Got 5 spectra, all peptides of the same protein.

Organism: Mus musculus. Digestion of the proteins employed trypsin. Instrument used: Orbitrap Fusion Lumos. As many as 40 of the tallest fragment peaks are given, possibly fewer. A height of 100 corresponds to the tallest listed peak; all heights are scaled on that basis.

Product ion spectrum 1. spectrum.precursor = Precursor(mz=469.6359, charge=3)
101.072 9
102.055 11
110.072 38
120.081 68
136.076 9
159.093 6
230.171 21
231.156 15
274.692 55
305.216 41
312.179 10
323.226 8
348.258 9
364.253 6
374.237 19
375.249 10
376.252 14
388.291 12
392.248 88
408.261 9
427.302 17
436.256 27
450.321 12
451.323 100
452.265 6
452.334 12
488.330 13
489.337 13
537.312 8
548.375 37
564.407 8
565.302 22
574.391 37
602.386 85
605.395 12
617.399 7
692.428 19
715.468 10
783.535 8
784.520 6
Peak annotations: 451.323 [y1+], 548.375 [y2+], 274.692 [y2++], 605.395 [y3+], 692.428 [y4+], 392.248 [b1+], 602.386 [b3+], 715.468 [b4+], 364.253 [a1+], 574.391 [a3+], 305.216 [tag ion]
First choice: [+304.2071]-SPILSGPK[+304.2071]
Assignment confidence: secure, 99%

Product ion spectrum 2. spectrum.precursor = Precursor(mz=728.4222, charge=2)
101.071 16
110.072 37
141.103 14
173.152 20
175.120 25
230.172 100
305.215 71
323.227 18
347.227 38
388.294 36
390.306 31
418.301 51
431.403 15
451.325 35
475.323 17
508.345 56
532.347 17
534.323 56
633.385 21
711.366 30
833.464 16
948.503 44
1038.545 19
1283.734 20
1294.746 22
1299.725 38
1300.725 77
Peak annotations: 451.325 [y1+], 508.345 [y2+], 1038.545 [y8+], 418.301 [b1+], 475.323 [b2+], 532.347 [b3+], 633.385 [b4+], 833.464 [b6+], 948.503 [b7+], 390.306 [a1+], 305.215 [tag ion]
First choice: [+304.2071]-LGGTAEDGK[+304.2071]
Assignment confidence: secure, 99%

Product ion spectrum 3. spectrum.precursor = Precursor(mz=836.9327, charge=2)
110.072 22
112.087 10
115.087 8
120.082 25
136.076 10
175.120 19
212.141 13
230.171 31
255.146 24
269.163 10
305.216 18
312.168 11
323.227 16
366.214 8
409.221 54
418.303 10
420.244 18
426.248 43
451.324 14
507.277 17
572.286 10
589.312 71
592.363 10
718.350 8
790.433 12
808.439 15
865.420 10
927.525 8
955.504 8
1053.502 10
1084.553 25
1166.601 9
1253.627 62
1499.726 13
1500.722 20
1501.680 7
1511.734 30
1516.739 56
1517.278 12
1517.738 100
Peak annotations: 175.120 [y1+], 426.248 [y4+], 589.312 [y5+], 718.350 [y6+], 865.420 [y7+], 1053.502 [y9+], 1166.601 [y10+], 1253.627 [y11+], 420.244 [b1+], 507.277 [b2+], 808.439 [b5+], 955.504 [b6+], 1084.553 [b7+], 255.146 [y2-NH3+], 312.168 [y3-NH3+], 409.221 [y4-NH3+], 572.286 [y5-NH3+], 790.433 [b5-H2O+], 592.363 [a3+], 112.087 [immonium R-NH3], 120.082 [immonium F], 136.076 [immonium Y], 305.216 [tag ion]
First choice: [+304.2071]-DSLSTFEYPGPR
Assignment confidence: secure, 99%

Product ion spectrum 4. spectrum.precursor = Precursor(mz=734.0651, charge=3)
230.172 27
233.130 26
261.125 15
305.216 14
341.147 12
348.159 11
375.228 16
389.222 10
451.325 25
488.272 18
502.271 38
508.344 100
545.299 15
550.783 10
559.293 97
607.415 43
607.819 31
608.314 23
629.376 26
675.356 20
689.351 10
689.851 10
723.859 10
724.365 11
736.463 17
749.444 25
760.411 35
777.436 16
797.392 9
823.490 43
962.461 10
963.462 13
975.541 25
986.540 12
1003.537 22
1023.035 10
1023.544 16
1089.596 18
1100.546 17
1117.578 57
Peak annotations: 451.325 [y1+], 508.344 [y2+], 607.415 [y3+], 736.463 [y4+], 823.490 [y5+], 986.540 [y6+], 777.436 [b4+], 389.222 [b4++], 1003.537 [b6+], 502.271 [b6++], 1117.578 [b7+], 559.293 [b7++], 607.819 [b8++], 689.351 [b9++], 797.392 [b11++], 629.376 [b3-NH3+], 760.411 [b4-NH3+], 1100.546 [b7-NH3+], 550.783 [b7-NH3++], 723.859 [b10-H2O++], 724.365 [b10-NH3++], 749.444 [a4+], 975.541 [a6+], 233.130 [internal-PY-CO], 261.125 [internal-PY], 341.147 [internal-PEN], 348.159 [internal-PYS], 305.216 [tag ion], 689.851 [b9++ iso1]
First choice: [+304.2071]-RGQMPENPYSEVGK[+304.2071]
Assignment confidence: secure, 99%

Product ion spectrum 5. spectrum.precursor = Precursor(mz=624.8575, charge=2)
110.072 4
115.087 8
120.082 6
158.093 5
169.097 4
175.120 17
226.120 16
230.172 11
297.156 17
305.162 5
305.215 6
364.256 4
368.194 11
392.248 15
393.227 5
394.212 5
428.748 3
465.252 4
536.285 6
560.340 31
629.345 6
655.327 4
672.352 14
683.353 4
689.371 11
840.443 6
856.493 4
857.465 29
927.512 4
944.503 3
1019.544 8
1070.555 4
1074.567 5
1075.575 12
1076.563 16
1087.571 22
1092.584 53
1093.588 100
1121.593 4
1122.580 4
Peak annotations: 175.120 [y1+], 393.227 [y3+], 689.371 [y6+], 857.465 [y8+], 392.248 [b1+], 560.340 [b3+], 856.493 [b6+], 927.512 [b7+], 158.093 [y1-NH3+], 305.162 [y2-NH3+], 672.352 [y6-NH3+], 840.443 [y8-NH3+], 364.256 [a1+], 297.156 [internal-APQ], 368.194 [internal-APQA], 394.212 [internal-PAPQ], 536.285 [internal-PAPQAA], 120.082 [immonium F], 305.215 [tag ion]
First choice: [+304.2071]-SPAPQAAFR
Assignment confidence: secure, 99%

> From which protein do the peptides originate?
SH3 and multiple ankyrin repeat domains protein 2 (Shank2, Q80Z38).

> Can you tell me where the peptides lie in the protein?
LGGTAEDGK (102-110), DSLSTFEYPGPR (129-140), SPAPQAAFR (596-604), RGQMPENPYSEVGK (607-620), SPILSGPK (1238-1245).

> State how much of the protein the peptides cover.
Together they cover 52 out of 1476 residues (4%).